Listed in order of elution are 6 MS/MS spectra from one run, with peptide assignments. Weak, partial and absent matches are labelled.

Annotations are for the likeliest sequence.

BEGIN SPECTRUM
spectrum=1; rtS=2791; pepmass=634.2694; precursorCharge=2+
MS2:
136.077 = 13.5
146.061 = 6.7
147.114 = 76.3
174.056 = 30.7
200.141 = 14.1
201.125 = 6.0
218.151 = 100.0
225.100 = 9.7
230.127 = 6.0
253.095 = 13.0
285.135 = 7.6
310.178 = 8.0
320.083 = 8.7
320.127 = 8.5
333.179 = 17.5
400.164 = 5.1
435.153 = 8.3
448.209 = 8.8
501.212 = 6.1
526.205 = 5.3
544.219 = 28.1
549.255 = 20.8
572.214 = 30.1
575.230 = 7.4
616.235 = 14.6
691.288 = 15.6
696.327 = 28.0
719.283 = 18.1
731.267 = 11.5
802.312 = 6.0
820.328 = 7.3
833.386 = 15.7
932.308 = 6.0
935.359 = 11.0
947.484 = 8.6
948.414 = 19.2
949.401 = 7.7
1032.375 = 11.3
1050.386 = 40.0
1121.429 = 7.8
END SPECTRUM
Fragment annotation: {"147.11": "y1 +K", "218.15": "y2 +A", "333.18": "y3 +D", "448.21": "y4 +D", "549.26": "y5 +T", "696.33": "y6 +F", "833.39": "y7 +H", "948.41": "y8 +D", "320.13": "b2 +TW[Dioxidation]", "435.15": "b3 +D", "572.21": "b4 +H", "719.28": "b5 +F", "820.33": "b6 +T", "935.36": "b7 +D", "1050.39": "b8 +D", "1121.43": "b9 +A", "200.14": "y2-H2O", "201.13": "y2-NH3", "575.23": "y9-NH3++", "1032.38": "b8-H2O", "544.22": "a4", "691.29": "a5", "225.10": "int(DH-CO)", "253.10": "int(DH)", "285.14": "int(HF)", "400.16": "int(DHF)", "501.21": "int(DHFT)"}
Likeliest peptide: TW[Dioxidation]DHFTDDAK (0.90)
Modified residues: dioxidation on W2
Intensity explained: 80%
Cleavages seen: 8 of 9
From protein: Egg-specific protein (693022, Q17219)
Measured neutral mass: 1266.524 Da
Stretches of unproven order: T1-W2

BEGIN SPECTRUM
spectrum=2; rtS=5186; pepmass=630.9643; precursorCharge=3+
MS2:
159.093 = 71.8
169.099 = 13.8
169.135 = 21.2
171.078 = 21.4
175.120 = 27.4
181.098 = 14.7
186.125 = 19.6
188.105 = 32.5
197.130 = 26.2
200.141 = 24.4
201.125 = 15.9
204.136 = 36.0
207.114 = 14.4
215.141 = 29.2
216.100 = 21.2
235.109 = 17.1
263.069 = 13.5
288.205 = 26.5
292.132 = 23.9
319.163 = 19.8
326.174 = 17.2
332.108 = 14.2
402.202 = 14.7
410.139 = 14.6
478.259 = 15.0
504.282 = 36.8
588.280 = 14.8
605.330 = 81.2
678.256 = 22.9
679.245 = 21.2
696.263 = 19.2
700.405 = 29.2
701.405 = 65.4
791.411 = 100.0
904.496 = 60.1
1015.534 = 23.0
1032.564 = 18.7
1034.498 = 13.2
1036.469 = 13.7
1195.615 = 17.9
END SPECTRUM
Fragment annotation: {"204.14": "y2 +GK", "319.16": "y3 +D", "504.28": "y4 +K[Carbamidomethyl]", "605.33": "y5 +T", "791.41": "y6 +W", "904.50": "y7 +L", "1032.56": "y8 +Q", "1195.62": "y9 +Y", "216.10": "b2 +NT", "186.13": "y2-H2O", "1015.53": "y8-NH3", "678.26": "b6-H2O", "679.25": "b6-NH3", "188.11": "a2", "207.11": "int(AY-CO)", "235.11": "int(AY)", "292.13": "int(YQ)", "402.20": "int(TK[Carbamidomethyl]D)", "410.14": "int(M[Oxidation]DF)", "588.28": "int(WTK[Carbamidomethyl]D)", "159.09": "imm W"}
Likeliest peptide: NTM[Oxidation]DFAYQLWTK[Carbamidomethyl]DGK (0.75)
Measured neutral mass: 1889.871 Da

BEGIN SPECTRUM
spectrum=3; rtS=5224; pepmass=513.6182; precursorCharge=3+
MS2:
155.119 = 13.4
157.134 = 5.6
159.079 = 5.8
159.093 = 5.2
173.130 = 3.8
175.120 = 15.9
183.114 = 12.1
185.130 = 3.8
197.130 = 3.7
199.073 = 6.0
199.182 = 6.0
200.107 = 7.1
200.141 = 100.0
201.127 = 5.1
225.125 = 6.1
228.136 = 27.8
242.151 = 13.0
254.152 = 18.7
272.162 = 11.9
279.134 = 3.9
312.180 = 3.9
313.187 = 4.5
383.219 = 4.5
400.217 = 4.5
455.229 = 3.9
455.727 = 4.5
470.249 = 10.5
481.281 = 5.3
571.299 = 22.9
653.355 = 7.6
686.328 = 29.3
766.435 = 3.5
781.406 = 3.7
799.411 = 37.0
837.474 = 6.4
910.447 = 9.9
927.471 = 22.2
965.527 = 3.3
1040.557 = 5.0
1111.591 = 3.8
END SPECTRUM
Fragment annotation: {"175.12": "y1 +R", "312.18": "y2 +H", "383.22": "y3 +A", "470.25": "y4 +S", "571.30": "y5 +T", "686.33": "y6 +D", "799.41": "y7 +L", "927.47": "y8 +Q", "1040.56": "y9 +L", "1111.59": "y10 +A", "228.14": "b2 +[Carbamidomethyl]-GL", "781.41": "y7-H2O", "910.45": "y8-NH3", "455.23": "y8-H2O++", "455.73": "y8-NH3++", "481.28": "b5-H2O", "200.14": "a2", "157.13": "int(AL-CO)", "159.08": "int(SA)", "173.13": "int(IS-CO)", "183.11": "int(IS-H2O)", "185.13": "int(AL)", "201.13": "int(IS)", "242.15": "int(LQ)", "254.15": "int(ISA-H2O)", "272.16": "int(ISA)", "313.19": "int(ALQ)"}
Likeliest peptide: [Carbamidomethyl]-GLISALQLDTSAHR (0.70)
Measured neutral mass: 1537.833 Da

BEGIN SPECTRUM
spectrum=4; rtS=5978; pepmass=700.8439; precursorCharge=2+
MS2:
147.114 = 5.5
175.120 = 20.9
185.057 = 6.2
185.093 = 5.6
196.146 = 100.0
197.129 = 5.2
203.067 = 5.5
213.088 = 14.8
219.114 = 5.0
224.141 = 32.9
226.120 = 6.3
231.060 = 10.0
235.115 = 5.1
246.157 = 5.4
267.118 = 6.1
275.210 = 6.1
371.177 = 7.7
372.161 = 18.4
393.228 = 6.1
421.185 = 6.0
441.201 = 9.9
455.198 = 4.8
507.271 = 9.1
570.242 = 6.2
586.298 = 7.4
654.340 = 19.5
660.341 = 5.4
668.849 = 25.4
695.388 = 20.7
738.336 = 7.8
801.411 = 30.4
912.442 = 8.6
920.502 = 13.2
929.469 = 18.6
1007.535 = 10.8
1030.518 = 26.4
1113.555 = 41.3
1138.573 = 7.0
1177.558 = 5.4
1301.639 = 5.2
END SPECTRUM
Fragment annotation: none made
Likeliest peptide: unknown
Measured neutral mass: 1399.673 Da

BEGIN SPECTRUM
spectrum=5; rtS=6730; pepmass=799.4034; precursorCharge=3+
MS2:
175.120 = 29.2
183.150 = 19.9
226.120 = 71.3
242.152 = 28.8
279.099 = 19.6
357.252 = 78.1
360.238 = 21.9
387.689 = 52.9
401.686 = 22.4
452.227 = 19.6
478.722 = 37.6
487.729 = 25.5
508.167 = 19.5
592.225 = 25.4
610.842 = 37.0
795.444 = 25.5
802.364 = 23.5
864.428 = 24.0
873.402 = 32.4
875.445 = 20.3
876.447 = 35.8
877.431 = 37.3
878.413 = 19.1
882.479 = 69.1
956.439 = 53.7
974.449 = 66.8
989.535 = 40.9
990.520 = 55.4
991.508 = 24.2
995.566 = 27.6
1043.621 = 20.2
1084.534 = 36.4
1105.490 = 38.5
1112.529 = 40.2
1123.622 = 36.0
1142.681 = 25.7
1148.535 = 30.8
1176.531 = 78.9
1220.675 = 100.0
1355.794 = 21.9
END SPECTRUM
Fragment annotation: {"357.25": "y3 +PLK", "795.44": "y6 +FYQ", "882.48": "y7 +S", "995.57": "y8 +L", "1123.62": "y10 +GA", "1220.68": "y11 +P", "610.84": "y11++", "592.23": "b4", "802.36": "b6 +PI", "401.69": "b6++", "873.40": "b7 +A", "974.45": "b8 +T", "487.73": "b8++", "1105.49": "b9 +M", "1176.53": "b10 +A", "478.72": "b8-H2O++", "1112.53": "b10-CH4SO", "1148.54": "a10", "226.12": "int(QP)", "242.15": "int(GAL)"}
Likeliest peptide: [Acetyl]-MRDM[Oxidation]PIATMAPGALSFYQPLK (0.45) / [Acetyl]-M[Oxidation]RDMPIATMAPGALSFYQPLK (0.40)
Measured neutral mass: 2395.188 Da

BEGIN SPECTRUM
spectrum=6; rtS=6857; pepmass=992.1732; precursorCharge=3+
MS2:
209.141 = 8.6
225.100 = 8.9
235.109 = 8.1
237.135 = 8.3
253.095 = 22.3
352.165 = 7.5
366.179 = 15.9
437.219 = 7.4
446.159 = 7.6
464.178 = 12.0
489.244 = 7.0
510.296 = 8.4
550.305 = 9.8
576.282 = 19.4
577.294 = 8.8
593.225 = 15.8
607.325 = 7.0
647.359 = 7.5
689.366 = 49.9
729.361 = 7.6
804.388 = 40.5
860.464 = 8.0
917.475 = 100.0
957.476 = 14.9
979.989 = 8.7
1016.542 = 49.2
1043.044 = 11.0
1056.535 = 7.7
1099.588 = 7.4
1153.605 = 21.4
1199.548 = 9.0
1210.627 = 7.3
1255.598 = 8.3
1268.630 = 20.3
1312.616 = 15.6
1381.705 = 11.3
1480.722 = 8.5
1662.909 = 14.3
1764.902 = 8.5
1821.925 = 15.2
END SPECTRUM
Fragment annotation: {"489.24": "y4", "576.28": "y5 +S", "689.37": "y6 +I", "804.39": "y7 +D", "917.48": "y8 +L", "1016.54": "y9 +V", "1153.61": "y10 +H", "1268.63": "y11 +D", "1381.71": "y12 +I", "1662.91": "y15 +PAI", "1043.04": "y18++ +H[Carbamidomethyl]DL", "1099.59": "y19++ +L", "235.11": "b2 +FS", "464.18": "b4 +ND", "593.23": "b5 +E", "1199.55": "b10", "1312.62": "b11 +L", "1480.72": "b13 +PA", "1821.93": "b16 +IID", "979.99": "b17++ +H", "209.14": "int(HV-CO)", "225.10": "int(DH-CO)", "237.14": "int(HV)", "253.10": "int(DH)", "352.17": "int(DHV)", "366.18": "int(IDH)", "510.30": "int(PAIID)", "647.36": "int(PAIIDH)"}
Likeliest peptide: FSNDEIALH[Carbamidomethyl]DLPAIIDHVLDISGQER (0.60) / FSNDEIALHD[Carbamidomethyl]LPAIIDHVLDISGQER (0.15)
Measured neutral mass: 2973.498 Da

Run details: Sample from Bombyx mori. Experimental condition: material: whole animal; time: egg, freshly laid (white); stage: egg. The protease used was trypsin. Instrument and fragmentation method: Orbitrap Exploris 480, HCD.